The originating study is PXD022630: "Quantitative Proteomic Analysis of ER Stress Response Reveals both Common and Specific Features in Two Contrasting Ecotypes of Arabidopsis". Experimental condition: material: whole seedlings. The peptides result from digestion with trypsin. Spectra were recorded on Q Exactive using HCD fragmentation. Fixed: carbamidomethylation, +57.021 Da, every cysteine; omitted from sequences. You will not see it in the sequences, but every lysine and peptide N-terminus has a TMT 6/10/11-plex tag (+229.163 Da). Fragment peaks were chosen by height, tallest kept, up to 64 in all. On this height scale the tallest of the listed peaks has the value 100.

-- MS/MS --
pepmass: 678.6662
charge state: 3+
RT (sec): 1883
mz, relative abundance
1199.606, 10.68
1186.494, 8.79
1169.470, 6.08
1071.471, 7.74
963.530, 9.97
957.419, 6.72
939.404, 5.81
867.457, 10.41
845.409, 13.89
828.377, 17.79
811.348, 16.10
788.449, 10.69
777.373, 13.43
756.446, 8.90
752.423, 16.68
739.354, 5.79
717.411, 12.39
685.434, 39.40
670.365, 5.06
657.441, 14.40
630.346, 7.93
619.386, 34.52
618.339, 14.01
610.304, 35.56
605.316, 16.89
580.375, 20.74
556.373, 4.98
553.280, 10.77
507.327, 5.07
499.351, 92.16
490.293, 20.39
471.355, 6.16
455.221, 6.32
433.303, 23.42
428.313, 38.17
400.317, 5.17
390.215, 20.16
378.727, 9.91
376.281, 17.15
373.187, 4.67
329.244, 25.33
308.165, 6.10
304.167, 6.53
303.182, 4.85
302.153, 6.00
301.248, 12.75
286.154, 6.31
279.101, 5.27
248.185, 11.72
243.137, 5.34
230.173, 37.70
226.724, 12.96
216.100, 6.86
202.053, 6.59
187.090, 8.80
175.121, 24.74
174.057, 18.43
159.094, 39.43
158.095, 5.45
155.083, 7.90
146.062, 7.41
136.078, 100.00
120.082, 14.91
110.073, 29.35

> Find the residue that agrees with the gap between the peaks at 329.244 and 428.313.
Taking the difference yields 99.069, in agreement with valine (V), residue mass 99.068.

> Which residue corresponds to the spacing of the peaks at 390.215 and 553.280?
gap=163.065; residue=tyrosine (Y); residue mass=163.063

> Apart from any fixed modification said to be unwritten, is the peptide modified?
Yes, it carries dioxidation on W9.

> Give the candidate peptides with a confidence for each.
VVAWYDNEW[Dioxidation]GYSQR, high, 90%

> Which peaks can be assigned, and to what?
175.12	y1
303.18	y2
390.22	y3
553.28	y4
610.30	y5
828.38	y6
957.42	y7
1071.47	y8
1186.49	y9
329.24	b1
428.31	b2
499.35	b3
685.43	b4
963.53	b6
158.10	y1-NH3
286.15	y2-NH3
373.19	y3-NH3
811.35	y6-NH3
939.40	y7-H2O
1169.47	y9-NH3
301.25	a1
400.32	a2
471.36	a3
657.44	a4
216.10	internal SQ
279.10	internal YD
136.08	Imm-Y
159.09	Imm-W
230.17	tag ion

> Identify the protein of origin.
Glyceraldehyde-3-phosphate dehydrogenase GAPB, chloroplastic (GAPB, P25857), residues 393 to 406 (not unique: other genes encoding it, 1).

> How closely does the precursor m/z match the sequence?
The error is +14.0 ppm, given a calculated m/z of 678.6567.

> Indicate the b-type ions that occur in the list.
b1, b2, b3, b4 and b6.